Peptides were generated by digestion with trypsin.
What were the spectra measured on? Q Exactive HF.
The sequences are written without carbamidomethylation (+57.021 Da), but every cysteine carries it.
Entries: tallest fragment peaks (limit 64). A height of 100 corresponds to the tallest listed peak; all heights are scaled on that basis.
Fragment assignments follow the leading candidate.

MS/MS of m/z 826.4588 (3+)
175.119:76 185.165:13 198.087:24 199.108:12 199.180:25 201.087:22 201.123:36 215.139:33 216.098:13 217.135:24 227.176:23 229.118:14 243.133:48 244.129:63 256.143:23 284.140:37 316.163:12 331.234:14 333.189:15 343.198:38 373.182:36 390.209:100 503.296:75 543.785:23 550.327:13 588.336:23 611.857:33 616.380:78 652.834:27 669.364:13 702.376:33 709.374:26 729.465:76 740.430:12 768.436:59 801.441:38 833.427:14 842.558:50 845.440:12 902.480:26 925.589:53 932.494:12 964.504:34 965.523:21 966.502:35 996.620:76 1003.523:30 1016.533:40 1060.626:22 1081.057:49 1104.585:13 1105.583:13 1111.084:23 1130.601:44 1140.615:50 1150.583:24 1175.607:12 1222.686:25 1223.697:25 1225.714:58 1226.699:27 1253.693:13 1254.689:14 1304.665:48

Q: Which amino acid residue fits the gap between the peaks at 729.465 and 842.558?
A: A difference of 113.093 is observed; it matches leucine or isoleucine (L/I), residue mass 113.084.

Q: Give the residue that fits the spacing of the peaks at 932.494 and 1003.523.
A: Here the gap is 71.029, a match for alanine (A) with its residue mass of 71.037.

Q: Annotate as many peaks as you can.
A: y1 +R 175.119, y3 +SA 333.189, y4 +G 390.209, y5 +L 503.296, y6 +L 616.380, y7 +L 729.465, y8 +L 842.558, y10 +AM[+15.9949] 1060.626, b9 833.427, b10 +V 932.494, b11 +A 1003.523, b12 +T 1104.585, b13 +A 1175.607, b14 +E 1304.665, b14^2 652.834, b15^2 +I 709.374, y3-NH3 316.163, y4-NH3 373.182, y9-CH4SO 925.589, y10-CH4SO 996.620, b12-H2O^2 543.785, int(GSA-H2O) 198.087, int(GSA) 216.098, int(ATA) 244.129, int(VATA) 343.198, b12 13C 1105.583

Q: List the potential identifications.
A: VGNAPHGVTVATAEIAM[+15.9949]LLLLGSAR (confident, 99%)

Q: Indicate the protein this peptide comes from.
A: Lactate dehydrogenase (SAMN04488557_2639, A0A1I7NLZ1, Hyphomicrobium facile), residues 95 to 119; number of other genes with the same peptide: 1.

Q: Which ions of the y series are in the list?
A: y1, y3, y4, y5, y6, y7, y8 and y10.

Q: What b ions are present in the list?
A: b9, b10, b11, b12, b13, b14 and b15.

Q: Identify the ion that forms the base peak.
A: m/z 390.209 is due to y4, that is, the last 4 residues (GSAR), charge 1+.